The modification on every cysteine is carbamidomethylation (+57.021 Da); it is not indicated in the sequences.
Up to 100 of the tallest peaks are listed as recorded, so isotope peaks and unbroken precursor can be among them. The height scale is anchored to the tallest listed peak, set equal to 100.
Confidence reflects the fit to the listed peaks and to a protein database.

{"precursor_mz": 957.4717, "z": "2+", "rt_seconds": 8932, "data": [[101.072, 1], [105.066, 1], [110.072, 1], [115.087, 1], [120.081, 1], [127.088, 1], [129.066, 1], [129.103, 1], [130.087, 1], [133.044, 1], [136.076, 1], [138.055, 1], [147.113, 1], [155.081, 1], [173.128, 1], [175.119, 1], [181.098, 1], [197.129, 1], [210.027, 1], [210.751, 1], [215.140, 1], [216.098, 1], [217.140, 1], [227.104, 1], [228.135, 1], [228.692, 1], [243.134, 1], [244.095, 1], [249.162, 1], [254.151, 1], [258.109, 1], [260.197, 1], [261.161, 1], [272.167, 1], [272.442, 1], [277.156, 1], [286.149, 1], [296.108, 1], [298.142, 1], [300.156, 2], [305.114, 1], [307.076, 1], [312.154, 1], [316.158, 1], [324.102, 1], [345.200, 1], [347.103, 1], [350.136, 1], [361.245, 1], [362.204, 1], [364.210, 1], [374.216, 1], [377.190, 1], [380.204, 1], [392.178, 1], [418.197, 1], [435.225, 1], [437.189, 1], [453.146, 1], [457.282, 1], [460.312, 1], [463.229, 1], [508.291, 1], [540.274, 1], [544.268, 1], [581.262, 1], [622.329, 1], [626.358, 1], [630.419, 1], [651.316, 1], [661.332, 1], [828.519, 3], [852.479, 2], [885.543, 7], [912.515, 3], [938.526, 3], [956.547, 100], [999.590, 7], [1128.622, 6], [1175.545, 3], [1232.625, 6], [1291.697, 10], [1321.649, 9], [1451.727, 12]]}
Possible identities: {"GELYCYENGPTGLVTLK": 0.99}
Chemical formula: C85H132N20O28S; Monoisotopic mass: 1912.9241 Da; Explained intensity: 29%; Bonds covered: 12 of 16; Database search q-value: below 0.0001; Residues the ladder does not order: G1-L3, P10-T11, G12-L13
Interpreted peaks: 127.088 = int GP-CO, 129.103 = y1-H2O, 130.087 = y1-NH3, 133.044 = C(cam) immonium, 136.076 = Y immonium, 147.113 = y1, 155.081 = int GP, 197.129 = int TL-H2O, 215.140 = int TL, 216.098 = int EN-CO, 243.134 = int EL, 244.095 = int EN, 249.162 = int LY-CO, 260.197 = y2, 277.156 = int LY, 296.108 = int YC-CO, 300.156 = b3, 324.102 = int YC, 361.245 = y3, 437.189 = int LYC, 453.146 = int CYE, 460.312 = y4, 630.419 = y6, 828.519 = y8, 885.543 = y9, 999.590 = y10, 1128.622 = y11, 1291.697 = y12, 1451.727 = y13

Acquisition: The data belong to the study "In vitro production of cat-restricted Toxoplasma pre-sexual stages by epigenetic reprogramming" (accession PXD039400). Species in the dataset: Homo sapiens and Toxoplasma gondii RH. The sample: strain: RH AP2XII-1 mAID / AP2XI-2 mAID; material: infected human foreskin fibroblast cells; genotype: AP2XII-1 and AP2XI-2 conditional double knockdown (auxin-inducible degron); treatment: indole-3-acetic acid (AP2 depletion); time: 48 h; medium: DMEM with 10% fetal bovine serum. Proteolysis was carried out with trypsin. Acquired on Q Exactive HF.